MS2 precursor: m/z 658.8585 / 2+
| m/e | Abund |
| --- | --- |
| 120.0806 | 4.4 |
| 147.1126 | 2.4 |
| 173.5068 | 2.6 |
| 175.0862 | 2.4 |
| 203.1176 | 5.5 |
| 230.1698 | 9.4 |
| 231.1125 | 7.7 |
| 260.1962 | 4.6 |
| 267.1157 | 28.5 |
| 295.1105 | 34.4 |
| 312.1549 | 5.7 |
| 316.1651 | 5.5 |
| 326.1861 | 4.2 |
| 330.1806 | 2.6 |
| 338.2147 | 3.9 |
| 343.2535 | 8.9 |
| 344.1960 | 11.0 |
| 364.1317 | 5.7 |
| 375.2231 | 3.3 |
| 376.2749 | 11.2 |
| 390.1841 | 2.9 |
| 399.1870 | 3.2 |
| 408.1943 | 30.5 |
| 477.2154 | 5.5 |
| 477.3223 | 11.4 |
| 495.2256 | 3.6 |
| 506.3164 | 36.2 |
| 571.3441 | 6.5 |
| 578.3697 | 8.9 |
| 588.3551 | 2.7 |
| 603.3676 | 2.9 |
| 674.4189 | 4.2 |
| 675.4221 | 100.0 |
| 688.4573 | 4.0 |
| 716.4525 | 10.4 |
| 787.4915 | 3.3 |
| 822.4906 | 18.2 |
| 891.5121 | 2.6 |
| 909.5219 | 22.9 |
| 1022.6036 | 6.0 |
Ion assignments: 376.2749 -> y1 +K[+229.1629], 477.3223 -> y2 +T, 578.3697 -> y3 +T, 675.4221 -> y4 +P, 338.2147 -> y4^2, 822.4906 -> y5 +F, 909.5219 -> y6 +S, 1022.6036 -> y7 +L, 295.1105 -> b2 +M[+15.9949]F, 408.1943 -> b3 +L, 495.2256 -> b4 +S, 891.5121 -> y6-18, 231.1125 -> b2-64, 344.1960 -> b3-64, 390.1841 -> b3-18, 477.2154 -> b4-18, 267.1157 -> a2, 120.0806 -> Imm-F, 230.1698 -> intact tag
Candidate peptides:
* M[+15.9949]FLSFPTTK[+229.1629] [high, 99%]
Mods: oxidation on M1 and a TMT 6/10/11-plex tag on K9
Formula: C59[13C]4H98N11[15N]O16S
Error: -1.9 ppm
Matched intensity: 72%
Bonds covered: 7 of 8
Neutral mass: 1315.702 Da
Residues the ladder does not order: M1-F2

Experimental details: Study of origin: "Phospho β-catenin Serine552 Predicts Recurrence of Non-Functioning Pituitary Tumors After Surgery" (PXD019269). Source organism: Homo sapiens. SDS lysis of frozen tumour tissue, pooling per subgroup, trypsin digestion, TMT 4-plex labelling, basic pH RP fractionation into 12 fractions, TiO2 phosphopeptide enrichment; nanoLC-MS/MS on Orbitrap Fusion/Velos, HCD, data-dependent. Peptides were generated by digestion with trypsin. These are HCD spectra.